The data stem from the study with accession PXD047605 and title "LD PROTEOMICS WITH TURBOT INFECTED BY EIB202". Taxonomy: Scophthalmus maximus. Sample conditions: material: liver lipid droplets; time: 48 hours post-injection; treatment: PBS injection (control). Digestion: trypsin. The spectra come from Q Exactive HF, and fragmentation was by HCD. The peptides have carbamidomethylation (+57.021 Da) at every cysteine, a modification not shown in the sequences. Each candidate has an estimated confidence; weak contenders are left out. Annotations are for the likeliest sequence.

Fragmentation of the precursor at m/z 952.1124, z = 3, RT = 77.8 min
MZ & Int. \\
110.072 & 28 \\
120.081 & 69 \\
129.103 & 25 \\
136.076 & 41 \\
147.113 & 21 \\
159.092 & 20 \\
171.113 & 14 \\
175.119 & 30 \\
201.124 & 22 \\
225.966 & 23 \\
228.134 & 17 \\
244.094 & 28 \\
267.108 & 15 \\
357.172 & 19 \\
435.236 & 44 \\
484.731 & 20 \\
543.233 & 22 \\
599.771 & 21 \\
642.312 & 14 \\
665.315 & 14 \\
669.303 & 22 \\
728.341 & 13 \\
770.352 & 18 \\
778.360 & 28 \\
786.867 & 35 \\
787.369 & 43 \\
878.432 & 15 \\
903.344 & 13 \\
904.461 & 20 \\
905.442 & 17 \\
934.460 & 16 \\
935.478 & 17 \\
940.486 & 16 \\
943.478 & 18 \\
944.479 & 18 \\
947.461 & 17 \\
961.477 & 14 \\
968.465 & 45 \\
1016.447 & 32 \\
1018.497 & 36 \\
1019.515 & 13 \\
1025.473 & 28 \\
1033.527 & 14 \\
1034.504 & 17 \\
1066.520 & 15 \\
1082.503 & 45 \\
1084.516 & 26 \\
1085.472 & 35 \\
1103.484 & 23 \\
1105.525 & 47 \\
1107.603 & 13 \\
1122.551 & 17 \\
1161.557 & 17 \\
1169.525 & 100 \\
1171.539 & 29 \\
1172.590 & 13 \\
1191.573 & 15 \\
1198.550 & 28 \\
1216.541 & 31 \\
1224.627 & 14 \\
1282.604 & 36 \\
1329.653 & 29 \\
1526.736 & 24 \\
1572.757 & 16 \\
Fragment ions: 175.12 y1 +R; 435.24 y3 +PY; 669.30 y5 +SM(ox); 770.35 y6 +T; 968.47 y8 +PT; 484.73 y8²⁺; 1025.47 y9 +G; 1082.50 y10 +G; 1169.53 y11 +S; 1282.60 y12 +I; 267.11 b2 +EH; 903.34 b8; 1016.45 b9 +L; 1103.48 b10 +S; 1216.54 b11 +L; 1329.65 b12 +L; 665.32 b12²⁺; 786.87 b14²⁺ +NE; 961.48 y9-CH4SO; 1018.50 y10-CH4SO; 1105.53 y11-CH4SO; 1085.47 b10-H2O; 543.23 b10-H2O²⁺; 1198.55 b11-H2O; 599.77 b11-H2O²⁺; 778.36 b14-NH3²⁺; 1084.52 b21-H2O²⁺; 201.12 internal-LS; 228.13 internal-LN; 244.09 internal-NE; 110.07 immonium H; 120.08 immonium F; 136.08 immonium Y; 787.37 b14²⁺ 13C
Suggested sequence: EHTADDSFLSLLNEISGGPTTSM(ox)PYR [firm]
Modified residues: oxidation on M23
Elemental formula: C122H188N32O45S
Precursor error: +0.9 ppm
Matched intensity: 68%
Cleavages seen: 15 of 25
Observed mass: 2853.315 Da